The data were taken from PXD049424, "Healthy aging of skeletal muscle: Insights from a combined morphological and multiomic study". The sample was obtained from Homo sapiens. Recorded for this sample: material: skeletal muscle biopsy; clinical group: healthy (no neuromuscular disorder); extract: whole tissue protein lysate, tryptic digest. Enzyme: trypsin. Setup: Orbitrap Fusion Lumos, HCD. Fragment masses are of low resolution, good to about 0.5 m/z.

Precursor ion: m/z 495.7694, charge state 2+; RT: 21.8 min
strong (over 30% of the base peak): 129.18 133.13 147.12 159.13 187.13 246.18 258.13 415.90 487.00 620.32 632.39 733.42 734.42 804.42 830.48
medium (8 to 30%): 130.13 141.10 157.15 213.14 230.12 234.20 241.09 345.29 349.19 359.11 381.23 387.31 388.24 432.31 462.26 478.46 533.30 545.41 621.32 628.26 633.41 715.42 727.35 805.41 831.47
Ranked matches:
#1 C[Carbamidomethyl]PTSLSVVK (prob. 99%)
Backbone bonds with an ion: 8 of 8
Source protein: Caveolae-associated protein 4 (CAVIN4, Q5BKX8)
Measured neutral mass: 989.524 Da
Residues whose order the peaks leave open: none
Explained peaks:
147.12: y1
246.18: y2
345.29: y3
432.31: y4
545.41: y5
632.39: y6
733.42: y7
830.48: y8
415.90: y8++
258.13: b2
359.11: b3
129.18: y1-H2O
715.42: y7-H2O
241.09: b2-NH3
628.26: b6-H2O
727.35: b7-H2O
133.13: a1
230.12: a2
487.00: prec-H2O++
633.41: y6 13C
734.42: y7 13C
831.47: y8 13C